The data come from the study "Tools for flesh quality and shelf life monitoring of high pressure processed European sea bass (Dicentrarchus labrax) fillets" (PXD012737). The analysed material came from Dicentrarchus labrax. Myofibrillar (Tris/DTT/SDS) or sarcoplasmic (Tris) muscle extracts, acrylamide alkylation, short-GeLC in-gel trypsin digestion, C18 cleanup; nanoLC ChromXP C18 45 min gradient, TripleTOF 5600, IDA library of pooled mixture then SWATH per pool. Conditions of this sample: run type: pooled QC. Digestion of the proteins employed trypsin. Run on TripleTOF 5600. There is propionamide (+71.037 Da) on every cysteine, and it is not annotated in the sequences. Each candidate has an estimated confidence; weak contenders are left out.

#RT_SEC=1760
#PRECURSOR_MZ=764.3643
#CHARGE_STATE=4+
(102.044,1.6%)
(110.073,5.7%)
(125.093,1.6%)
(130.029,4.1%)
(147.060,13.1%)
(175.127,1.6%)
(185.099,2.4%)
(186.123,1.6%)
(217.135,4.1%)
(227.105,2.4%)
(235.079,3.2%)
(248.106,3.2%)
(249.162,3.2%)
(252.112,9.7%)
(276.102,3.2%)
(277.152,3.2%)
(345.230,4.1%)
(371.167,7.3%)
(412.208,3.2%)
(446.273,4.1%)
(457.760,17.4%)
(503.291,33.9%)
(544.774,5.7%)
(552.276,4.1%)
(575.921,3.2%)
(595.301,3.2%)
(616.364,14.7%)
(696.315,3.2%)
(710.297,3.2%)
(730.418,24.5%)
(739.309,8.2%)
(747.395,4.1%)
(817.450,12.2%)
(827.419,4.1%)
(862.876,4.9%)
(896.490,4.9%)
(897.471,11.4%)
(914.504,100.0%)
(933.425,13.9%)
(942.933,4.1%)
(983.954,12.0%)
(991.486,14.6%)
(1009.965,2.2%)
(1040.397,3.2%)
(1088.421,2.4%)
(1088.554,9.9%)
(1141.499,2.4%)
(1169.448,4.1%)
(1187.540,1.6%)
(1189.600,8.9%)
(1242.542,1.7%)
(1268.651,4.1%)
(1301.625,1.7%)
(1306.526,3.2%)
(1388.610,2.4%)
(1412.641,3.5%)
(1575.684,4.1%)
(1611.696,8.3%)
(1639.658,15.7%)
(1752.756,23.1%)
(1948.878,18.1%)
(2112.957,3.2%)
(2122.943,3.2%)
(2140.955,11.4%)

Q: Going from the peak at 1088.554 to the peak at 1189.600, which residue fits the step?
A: The gap amounts to 101.046; the matching residue is threonine (T) at residue mass 101.048.

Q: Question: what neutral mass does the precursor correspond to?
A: M = (m/z − 1.00728) × 4 = 3053.428 Da.

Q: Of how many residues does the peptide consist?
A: 26 residues.

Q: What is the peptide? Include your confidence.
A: HNHGFM[Oxidation]WNEHLGYILTCPSNLGTGLR
Match confidence: 0.99
Other possibilities: -

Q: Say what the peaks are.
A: 110.073 is immonium H | 235.079 is b2-NH3+ | 248.106 is int. TC-CO | 252.112 is b2+ | 276.102 is int. TC | 277.152 is int. YI | 345.230 is y3+ | 446.273 is y4+ | 457.760 is y9++ | 503.291 is y5+ | 544.774 is y10++ | 595.301 is y11++ | 710.297 is b11++ | 730.418 is y7+ | 817.450 is y8+ | 896.490 is y9-H2O+ | 897.471 is y9-NH3+ | 914.504 is y9+ | 933.425 is b15++ | 983.954 is b16++ | 1040.397 is b8+ | 1088.554 is y10+ | 1169.448 is b9+ | 1189.600 is y11+ | 1306.526 is b10+ | 1575.684 is b13-CH4SO+ | 1611.696 is a13+ | 1639.658 is b13+ | 1752.756 is b14+ | 1948.878 is b16-H2O+ | 2112.957 is a17+ | 2122.943 is b17-H2O+ | 2140.955 is b17+

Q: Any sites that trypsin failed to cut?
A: None present.

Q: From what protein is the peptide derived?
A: creatine kinase (ckmb, A0A8C4FDU7), residues 271 to 296; number of other genes with the same peptide: 1.

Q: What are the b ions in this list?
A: b2, b8, b9, b10, b11, b13, b14, b15, b16 and b17.

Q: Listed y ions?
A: y3, y4, y5, y7, y8, y9, y10 and y11.